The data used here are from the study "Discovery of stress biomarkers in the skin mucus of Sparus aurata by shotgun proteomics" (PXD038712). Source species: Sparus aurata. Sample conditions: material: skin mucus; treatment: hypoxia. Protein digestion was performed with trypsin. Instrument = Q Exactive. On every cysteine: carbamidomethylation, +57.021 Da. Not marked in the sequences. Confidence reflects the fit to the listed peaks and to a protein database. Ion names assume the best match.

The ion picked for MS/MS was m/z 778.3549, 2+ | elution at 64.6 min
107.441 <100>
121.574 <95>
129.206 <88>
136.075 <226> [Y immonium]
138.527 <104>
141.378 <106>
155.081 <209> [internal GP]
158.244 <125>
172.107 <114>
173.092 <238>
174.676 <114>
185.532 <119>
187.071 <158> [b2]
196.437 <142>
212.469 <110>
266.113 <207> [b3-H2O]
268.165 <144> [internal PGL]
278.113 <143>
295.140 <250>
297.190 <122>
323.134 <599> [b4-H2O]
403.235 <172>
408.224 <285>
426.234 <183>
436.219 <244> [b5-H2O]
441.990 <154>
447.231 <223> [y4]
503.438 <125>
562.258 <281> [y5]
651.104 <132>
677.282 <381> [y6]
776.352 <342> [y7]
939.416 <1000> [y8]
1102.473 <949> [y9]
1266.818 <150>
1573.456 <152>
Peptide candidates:
1) EGPGLYYVDDNGTR (prob. 0.99)
Monoisotopic mass: 1554.6951 Da; Precursor mass error: +0.1 ppm; Intensity explained: 60%; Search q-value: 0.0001; Source protein: Proteasome subunit beta (PSMB8, A0A671XE65); Location: 178-191; Species: Sparus aurata; Order taken from the database: E1-G2, P3-L5, N11-R14